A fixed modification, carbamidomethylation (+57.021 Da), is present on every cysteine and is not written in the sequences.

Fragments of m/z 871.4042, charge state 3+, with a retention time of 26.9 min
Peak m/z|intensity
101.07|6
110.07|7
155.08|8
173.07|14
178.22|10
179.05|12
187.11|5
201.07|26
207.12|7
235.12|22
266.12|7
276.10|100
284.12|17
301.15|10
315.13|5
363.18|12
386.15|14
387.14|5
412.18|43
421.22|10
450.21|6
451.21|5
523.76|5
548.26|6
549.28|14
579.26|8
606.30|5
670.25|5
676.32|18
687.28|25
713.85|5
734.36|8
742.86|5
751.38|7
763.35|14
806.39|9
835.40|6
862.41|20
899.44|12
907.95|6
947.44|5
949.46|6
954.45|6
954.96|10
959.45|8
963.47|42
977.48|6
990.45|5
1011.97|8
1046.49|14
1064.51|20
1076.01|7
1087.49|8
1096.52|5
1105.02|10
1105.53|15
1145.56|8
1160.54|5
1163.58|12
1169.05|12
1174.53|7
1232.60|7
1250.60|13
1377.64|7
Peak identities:
  101.07 Imm-Q
  110.07 Imm-H
  155.08 int PG
  179.05 y1
  187.11 b2
  207.12 int PH-CO
  235.12 int PH
  266.12 int HQ
  276.10 y2
  284.12 int PGE
  315.13 int GEQ
  363.18 int PHQ
  386.15 y3-H2O
  387.14 y3-NH3
  412.18 int QPGE
  421.22 b4
  450.21 int SPHQ
  451.21 int HQGQ
  523.76 b10-H2O++
  548.26 int PHQGQ
  549.28 b5
  606.30 b6
  670.25 y6-NH3
  676.32 int PHQGQQ
  687.28 y6
  734.36 b7
  742.86 b14++
  835.40 b16++
  862.41 b8
  899.44 b17++
  954.45 b18-H2O++
  954.96 b18-NH3++
  963.47 b9
  1046.49 b10-H2O
  1064.51 b10
  1087.49 y20-H2O++
  1096.52 b21-NH3++
  1105.02 b21++
  1105.53 b21++ 13C
  1145.56 b11-H2O
  1160.54 b22-NH3++
  1163.58 b11
  1169.05 b22++
  1232.60 b12-H2O
  1250.60 b12
Top candidate: VSPHQGQQTTVSPHQGQQPGEQPC (99%)
Theoretical neutral mass: 2611.1834 Da
Error: +2.8 ppm
Explained intensity: 78%
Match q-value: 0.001
Observed mass: 2611.191 Da

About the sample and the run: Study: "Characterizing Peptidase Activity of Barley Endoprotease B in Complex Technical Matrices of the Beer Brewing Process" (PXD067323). Organisms in this study: Hordeum vulgare subsp. vulgare and Komagataella phaffii. There was no protease digestion in this experiment. Acquisition: HCD on Orbitrap Fusion Lumos.